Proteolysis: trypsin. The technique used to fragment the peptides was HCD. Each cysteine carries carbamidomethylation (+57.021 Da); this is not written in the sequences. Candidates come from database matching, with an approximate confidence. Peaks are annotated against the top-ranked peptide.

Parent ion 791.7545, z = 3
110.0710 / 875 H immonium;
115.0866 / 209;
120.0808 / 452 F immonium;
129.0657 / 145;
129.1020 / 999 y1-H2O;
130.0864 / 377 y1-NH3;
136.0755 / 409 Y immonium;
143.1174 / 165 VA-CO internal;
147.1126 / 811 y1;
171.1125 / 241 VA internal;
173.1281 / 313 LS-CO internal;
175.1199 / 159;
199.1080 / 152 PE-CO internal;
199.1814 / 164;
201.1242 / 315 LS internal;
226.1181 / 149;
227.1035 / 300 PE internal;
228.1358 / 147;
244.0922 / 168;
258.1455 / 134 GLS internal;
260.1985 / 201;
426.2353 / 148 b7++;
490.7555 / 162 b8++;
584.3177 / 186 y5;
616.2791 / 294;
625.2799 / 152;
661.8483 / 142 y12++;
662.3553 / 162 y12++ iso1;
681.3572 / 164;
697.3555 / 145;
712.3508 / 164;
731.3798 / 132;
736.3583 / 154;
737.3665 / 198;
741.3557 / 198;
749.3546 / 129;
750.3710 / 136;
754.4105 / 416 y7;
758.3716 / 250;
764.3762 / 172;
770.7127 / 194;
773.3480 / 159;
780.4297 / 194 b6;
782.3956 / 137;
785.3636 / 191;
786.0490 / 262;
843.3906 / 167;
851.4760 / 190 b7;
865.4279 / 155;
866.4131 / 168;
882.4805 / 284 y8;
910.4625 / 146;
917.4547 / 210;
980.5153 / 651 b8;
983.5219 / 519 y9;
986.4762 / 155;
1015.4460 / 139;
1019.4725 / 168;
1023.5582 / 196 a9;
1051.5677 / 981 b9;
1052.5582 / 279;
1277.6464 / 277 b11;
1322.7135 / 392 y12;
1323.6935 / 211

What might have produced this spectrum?
FRLTYVAEAPELTQGLSNVHK
Match probability: 0.99

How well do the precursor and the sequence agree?
Error in ppm: -3.0 (calculated m/z 791.7569).

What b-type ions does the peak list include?
b6, b7, b8, b9 and b11.

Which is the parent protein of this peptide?
Nitric oxide synthase 1 (Nos1, Q9Z0J4, Mus musculus), residues 969 to 989.

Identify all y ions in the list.
y1, y5, y7, y8, y9 and y12.